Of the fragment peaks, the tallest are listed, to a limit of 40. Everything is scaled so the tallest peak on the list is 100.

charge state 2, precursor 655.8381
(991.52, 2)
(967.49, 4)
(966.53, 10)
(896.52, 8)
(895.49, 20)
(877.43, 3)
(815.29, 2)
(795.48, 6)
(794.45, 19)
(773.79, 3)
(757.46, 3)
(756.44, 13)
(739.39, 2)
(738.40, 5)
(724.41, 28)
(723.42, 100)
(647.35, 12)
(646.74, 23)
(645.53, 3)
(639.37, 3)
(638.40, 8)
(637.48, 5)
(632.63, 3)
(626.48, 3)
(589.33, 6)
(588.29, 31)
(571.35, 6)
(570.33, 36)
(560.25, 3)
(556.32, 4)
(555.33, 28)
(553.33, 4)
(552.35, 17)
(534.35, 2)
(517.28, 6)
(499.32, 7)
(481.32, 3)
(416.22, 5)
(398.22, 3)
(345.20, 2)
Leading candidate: SSGLATAPAPGPER
How sure: 90%
Modifications: none | Formula: C55H91N17O20 | Theoretical neutral mass: 1309.6626 Da | Error: -0.7 ppm | Backbone bonds with an ion: 6 of 13
What each peak is:
345.20: b(4)
398.22: b(5)-H2O
416.22: b(5)
499.32: b(6)-H2O
517.28: b(6)
555.33: y(5)
556.32: y(5) 13C
570.33: b(7)-H2O
571.35: b(7)-H2O 13C
588.29: b(7)
589.33: b(7) 13C
626.48: y(6)
646.74: parent-H2O 2+
723.42: y(7)
724.41: y(7) 13C
738.40: b(9)-H2O
756.44: b(9)
757.46: b(9) 13C
794.45: y(8)
795.48: y(8) 13C
877.43: y(9)-H2O
895.49: y(9)
896.52: y(9) 13C
966.53: y(10)
967.49: y(10) 13C

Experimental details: The sample derives from Rattus norvegicus. Sample conditions: strain: Brown Norway; material: retina. Peptides were produced with trypsin as the protease. The instrument used was LTQ Orbitrap Velos. Fragment masses are of low resolution, good to about 0.5 m/z.